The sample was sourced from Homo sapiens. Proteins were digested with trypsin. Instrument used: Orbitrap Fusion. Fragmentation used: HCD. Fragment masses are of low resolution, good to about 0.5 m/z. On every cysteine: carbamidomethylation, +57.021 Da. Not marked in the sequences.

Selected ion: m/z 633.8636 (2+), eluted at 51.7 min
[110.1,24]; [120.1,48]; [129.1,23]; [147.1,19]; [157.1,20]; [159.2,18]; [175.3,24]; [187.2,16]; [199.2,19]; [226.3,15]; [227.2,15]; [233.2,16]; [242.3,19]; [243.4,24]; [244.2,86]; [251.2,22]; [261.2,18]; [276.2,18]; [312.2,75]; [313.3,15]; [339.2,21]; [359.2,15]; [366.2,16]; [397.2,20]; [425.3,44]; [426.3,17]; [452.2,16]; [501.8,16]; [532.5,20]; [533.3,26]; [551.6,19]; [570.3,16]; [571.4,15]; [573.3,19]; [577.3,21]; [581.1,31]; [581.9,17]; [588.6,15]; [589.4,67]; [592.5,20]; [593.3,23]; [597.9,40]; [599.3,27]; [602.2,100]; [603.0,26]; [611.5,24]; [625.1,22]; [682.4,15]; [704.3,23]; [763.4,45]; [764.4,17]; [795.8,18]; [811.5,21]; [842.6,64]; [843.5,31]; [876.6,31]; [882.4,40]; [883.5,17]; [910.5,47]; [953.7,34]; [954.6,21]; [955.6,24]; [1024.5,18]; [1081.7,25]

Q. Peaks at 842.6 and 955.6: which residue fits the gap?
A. A gap of 113.0 fits leucine or isoleucine (L/I), residue mass 113.1.

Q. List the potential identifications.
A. SSHLPIQLFPK
Chance of being right: 99%

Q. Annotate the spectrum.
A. 110.1 -> immonium H, 120.1 -> immonium F, 129.1 -> y1-H2O, 147.1 -> y1 or a2, 157.1 -> b2-H2O, 175.3 -> b2, 226.3 -> y2-H2O, 227.2 -> y2-NH3, 244.2 -> y2, 312.2 -> b3, 397.2 -> a4, 425.3 -> b4, 426.3 -> b4 isotope, 625.1 -> precursor-H2O²⁺, 763.4 -> b7, 764.4 -> b7 isotope, 842.6 -> y7, 843.5 -> y7 isotope, 876.6 -> b8, 955.6 -> y8

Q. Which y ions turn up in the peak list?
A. y2, y7 and y8.